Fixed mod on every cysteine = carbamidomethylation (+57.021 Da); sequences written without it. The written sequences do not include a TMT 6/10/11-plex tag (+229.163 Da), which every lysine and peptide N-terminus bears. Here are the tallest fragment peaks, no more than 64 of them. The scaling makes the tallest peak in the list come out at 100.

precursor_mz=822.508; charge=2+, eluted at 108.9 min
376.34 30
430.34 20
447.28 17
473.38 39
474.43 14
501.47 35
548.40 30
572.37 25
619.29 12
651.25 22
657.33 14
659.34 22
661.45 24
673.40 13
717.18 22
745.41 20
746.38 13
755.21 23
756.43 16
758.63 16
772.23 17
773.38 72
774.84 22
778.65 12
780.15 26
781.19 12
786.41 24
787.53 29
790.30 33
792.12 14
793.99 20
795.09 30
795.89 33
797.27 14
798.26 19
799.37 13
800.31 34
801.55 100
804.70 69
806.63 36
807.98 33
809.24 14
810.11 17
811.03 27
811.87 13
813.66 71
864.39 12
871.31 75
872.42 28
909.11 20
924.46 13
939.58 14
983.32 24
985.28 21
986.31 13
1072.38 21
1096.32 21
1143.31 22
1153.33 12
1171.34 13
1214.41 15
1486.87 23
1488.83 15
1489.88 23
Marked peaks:
y1+: 376.34
b2+: 430.34
y2+: 447.28
a3+: 473.38
b3+: 501.47
y3+: 548.40
b4+: 572.37
b5+: 659.34
y4+: 661.45
b6+: 773.38
prec-H2O++: 813.66
y6+: 871.31
y6+ M+1: 872.42
Suggested sequence: SLAASNPILTAK
Confidence in the match: 99%
Alternative assignments: none close
Mods: only the fixed ones
Chemical formula: C68[13C]8H132N16[15N]2O21
Calculated monoisotopic mass: 1643.0024 Da
Explained intensity: 30%
Backbone bonds with an ion: 9 of 11
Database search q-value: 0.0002
Protein: Telomerase-binding protein EST1A (SMG6, Q86US8)
Residues: 792-803

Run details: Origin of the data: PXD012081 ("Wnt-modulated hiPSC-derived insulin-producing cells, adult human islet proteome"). The sample was obtained from Homo sapiens. Digestion enzyme: trypsin. Acquisition details: instrument Orbitrap Fusion, fragmentation CID. Fragment masses are of low resolution, good to about 0.5 m/z.